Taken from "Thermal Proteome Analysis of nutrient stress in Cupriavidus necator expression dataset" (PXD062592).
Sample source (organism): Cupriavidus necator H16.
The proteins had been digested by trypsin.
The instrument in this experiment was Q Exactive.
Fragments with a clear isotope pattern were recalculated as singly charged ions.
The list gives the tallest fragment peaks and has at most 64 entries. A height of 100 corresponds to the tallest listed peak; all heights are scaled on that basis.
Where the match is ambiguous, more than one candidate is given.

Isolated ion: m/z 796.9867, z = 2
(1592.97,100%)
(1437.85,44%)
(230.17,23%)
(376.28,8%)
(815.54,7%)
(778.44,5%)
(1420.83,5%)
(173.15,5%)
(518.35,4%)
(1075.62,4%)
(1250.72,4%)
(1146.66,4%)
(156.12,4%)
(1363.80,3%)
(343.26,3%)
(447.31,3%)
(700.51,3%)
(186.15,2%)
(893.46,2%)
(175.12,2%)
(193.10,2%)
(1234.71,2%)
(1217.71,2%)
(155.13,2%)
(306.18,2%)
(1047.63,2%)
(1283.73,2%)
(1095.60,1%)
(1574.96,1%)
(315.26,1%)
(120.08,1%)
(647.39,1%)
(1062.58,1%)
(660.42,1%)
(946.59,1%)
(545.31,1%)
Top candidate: (tmt)-LK(tmt)DMEAAK(tmt)
Probability correct: 0.99
Competing matches: none in contention
Intensity explained: 68%; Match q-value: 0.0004; Taxon: Cupriavidus necator
Fragment annotation:
- y1, 376.28
- y2, 447.31
- y3, 518.35
- y4, 647.39
- y5, 778.44
- y6, 893.46
- y7, 1250.72
- b1, 343.26
- b2, 700.51
- b3, 815.54
- b4, 946.59
- b5, 1075.62
- b6, 1146.66
- b7, 1217.71
- a1, 315.26
- a5, 1047.63
- p, 1592.97
- whole tag, 230.17